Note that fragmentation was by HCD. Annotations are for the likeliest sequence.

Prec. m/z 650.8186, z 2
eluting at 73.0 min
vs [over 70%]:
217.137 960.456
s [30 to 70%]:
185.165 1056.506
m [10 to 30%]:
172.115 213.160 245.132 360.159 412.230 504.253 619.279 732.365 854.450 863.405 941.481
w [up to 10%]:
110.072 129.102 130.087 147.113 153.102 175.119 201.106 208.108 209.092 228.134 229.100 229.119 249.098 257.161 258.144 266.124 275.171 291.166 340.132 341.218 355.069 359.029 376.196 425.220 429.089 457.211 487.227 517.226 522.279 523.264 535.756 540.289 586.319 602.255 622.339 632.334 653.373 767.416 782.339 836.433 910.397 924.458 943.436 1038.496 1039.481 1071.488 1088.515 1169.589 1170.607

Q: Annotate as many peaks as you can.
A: 147.11: y1 | 275.17: y2 | 412.23: y3 | 540.29: y4 | 653.37: y5 | 767.42: y6 | 854.45: y7 | 941.48: y8 | 1056.51: y9 | 1169.59: y10 | 245.13: b2 | 360.16: b3 | 129.10: y1-18 | 130.09: y1-17 | 257.16: y2-18 | 258.14: y2-17 | 522.28: y4-18 | 523.26: y4-17 | 836.43: y7-18 | 924.46: y8-17 | 1038.50: y9-18 | 1039.48: y9-17 | 217.14: a2 | 228.13: internal NL | 229.12: internal LD | 266.12: internal QH | 110.07: immonium H

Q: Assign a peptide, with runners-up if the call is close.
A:
1. MLDSSNLQHQK (firm)
Probable co-eluting peptide: IVQPMIDQSNR, 2+, precursor 650.84. Ions: 175.12: y1 | 213.16: b2 | 341.22: b3 | 376.20: y3 | 504.25: y4 | 619.28: y5 | 732.37: y6 | 863.41: y7 | 960.46: y8 | 1088.52: y9